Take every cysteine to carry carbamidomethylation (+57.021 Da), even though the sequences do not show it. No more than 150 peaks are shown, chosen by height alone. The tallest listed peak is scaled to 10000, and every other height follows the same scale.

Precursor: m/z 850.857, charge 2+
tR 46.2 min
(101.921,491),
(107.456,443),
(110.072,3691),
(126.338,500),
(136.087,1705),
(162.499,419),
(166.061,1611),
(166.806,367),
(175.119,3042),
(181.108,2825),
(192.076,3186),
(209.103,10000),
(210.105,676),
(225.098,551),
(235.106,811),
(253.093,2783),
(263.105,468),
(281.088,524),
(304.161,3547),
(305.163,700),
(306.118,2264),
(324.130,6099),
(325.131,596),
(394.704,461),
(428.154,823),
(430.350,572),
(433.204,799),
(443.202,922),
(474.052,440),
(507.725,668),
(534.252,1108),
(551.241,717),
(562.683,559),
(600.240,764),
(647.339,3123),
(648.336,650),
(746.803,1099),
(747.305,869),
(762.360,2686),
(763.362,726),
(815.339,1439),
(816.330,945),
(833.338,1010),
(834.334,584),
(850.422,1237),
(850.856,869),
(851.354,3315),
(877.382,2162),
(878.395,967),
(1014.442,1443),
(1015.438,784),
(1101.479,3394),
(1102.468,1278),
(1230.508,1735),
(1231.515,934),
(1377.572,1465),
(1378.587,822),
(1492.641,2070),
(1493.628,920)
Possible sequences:
1. AHDFESHDDITEER (confident, 99%)
Intensity explained: 73% | Cleavages seen: 13 of 13 | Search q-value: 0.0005 | Precursor neutral mass: 1699.699 Da | Termini: one end was not made by the enzyme | Stretches of unproven order: none
Marked peaks: 209.103 is b(2), 324.130 is b(3), 110.072 is immonium H, 304.161 is y(2), 1101.479 is y(9), 647.339 is y(5), 175.119 is y(1), 181.108 is a(2), 253.093 is internal HD, 762.360 is y(6), 306.118 is b(3)-18, 877.382 is y(7), 1492.641 is y(12), 1230.508 is y(10), 1377.572 is y(11), 1014.442 is y(8), 815.339 is y(13)(2+), 534.252 is y(4), 746.803 is y(12)(2+), 1231.515 is y(10) iso1, 747.305 is y(12)(2+) iso1, 850.856 is parent(2+), 1378.587 is y(11) iso1, 433.204 is y(3), 1015.438 is y(8) iso1, 600.240 is b(5), 763.362 is y(6) iso1, 551.241 is y(9)(2+), 305.163 is y(2) iso1, 210.105 is b(2) iso1, 507.725 is y(8)(2+), 648.336 is y(5) iso1, 325.131 is b(3) iso1, 225.098 is internal SH

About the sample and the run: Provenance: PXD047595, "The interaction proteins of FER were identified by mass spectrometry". Sample: Arabidopsis thaliana. Bead-bound IP proteins denatured in GdmCl, filter-aided (10 kDa) trypsin digestion, C18 StageTip desalting; nano-LC C18 90 min gradient on Q Exactive Plus, top-20 DDA HCD. The sample was digested using trypsin. Fragmentation was carried out by HCD, with Q Exactive Plus as the instrument.